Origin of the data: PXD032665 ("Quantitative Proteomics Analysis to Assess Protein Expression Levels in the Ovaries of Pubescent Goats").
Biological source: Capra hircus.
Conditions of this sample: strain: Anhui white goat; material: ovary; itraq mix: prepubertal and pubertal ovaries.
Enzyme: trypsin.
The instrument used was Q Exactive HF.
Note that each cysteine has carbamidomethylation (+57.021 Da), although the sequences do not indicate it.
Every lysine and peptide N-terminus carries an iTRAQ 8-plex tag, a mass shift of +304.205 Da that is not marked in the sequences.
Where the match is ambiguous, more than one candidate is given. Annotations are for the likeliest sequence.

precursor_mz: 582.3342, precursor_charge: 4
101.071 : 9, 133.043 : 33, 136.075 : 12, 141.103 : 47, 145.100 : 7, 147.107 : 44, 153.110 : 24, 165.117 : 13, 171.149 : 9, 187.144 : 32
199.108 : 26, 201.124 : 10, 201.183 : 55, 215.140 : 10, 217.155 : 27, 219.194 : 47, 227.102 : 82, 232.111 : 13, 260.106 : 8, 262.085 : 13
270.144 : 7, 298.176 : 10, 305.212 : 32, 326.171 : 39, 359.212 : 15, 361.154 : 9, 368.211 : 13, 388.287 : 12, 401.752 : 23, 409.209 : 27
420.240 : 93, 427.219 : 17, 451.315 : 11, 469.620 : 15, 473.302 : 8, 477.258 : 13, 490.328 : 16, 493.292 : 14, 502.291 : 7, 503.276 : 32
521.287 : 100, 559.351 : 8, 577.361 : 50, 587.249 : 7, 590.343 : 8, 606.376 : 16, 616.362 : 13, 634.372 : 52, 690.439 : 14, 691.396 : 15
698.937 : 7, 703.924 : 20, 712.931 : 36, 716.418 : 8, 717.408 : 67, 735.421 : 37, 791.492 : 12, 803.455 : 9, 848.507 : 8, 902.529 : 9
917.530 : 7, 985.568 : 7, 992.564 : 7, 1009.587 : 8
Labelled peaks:
- 521.287: b2
- 420.240: b1
- 717.408: b4-H2O
- 634.372: b3
- 577.361: SGK internal
- 326.171: PEV internal
- 735.421: b4
- 712.931: b8 2+
- 133.043: immonium C(cam)
- 305.212: tag ion
- 503.276: b2-H2O
- 217.155: y2
- 703.924: b8-H2O 2+
- 427.219: PEVT internal
- 606.376: a3
- 493.292: a2
- 616.362: b3-H2O
- 361.154: VTC internal
- 848.507: b5
- 559.351: SGK-H2O internal
- 587.249: PEVTC internal
- 992.564: b7
- 917.530: b6-H2O
Sequence: DTLTISGKPEVTCVVV, secure, 99%
Mods: only the fixed ones; Elemental formula: C88[13C]14H176N24[15N]2O32S; Error: +0.1 ppm; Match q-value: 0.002; Observed mass: 2325.308 Da; Specificity: one end was not made by the enzyme